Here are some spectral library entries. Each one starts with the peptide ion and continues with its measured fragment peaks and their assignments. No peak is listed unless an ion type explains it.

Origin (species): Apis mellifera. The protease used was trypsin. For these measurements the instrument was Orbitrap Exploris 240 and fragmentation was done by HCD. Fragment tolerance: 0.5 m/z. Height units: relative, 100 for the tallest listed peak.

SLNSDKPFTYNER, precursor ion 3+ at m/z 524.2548
136.15	8	Imm-Y
173.24	100	a2
201.17	15	b2
297.27	2	b3-H2O
323.21	4	b6++
418.25	5	y3
581.33	8	y4
582.35	2	y4 isotope
682.40	9	y5
683.37	3	y5 isotope
829.46	9	y6
830.51	5	y6 isotope
926.52	59	y7
927.51	37	y7 isotope
1054.65	2	y8
ID confidence: 99%

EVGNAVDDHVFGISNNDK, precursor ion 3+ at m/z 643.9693
147.25	14	y1
201.21	100	a2
211.19	29	b2-H2O
229.16	16	b2
262.17	17	y2
268.19	8	b3-H2O
359.18	7	y3-NH3
376.22	13	y3
382.21	15	b4-H2O
400.26	6	b4
453.32	18	b5-H2O
473.26	7	y4-NH3
490.31	9	y4
577.33	33	y5
578.35	8	y5 isotope
690.48	7	y6
747.42	25	y7
748.36	12	y7 isotope
877.49	7	y8-NH3
894.52	47	y8
895.51	22	y8 isotope
993.68	14	y9
994.58	8	y9 isotope
ID confidence: 99%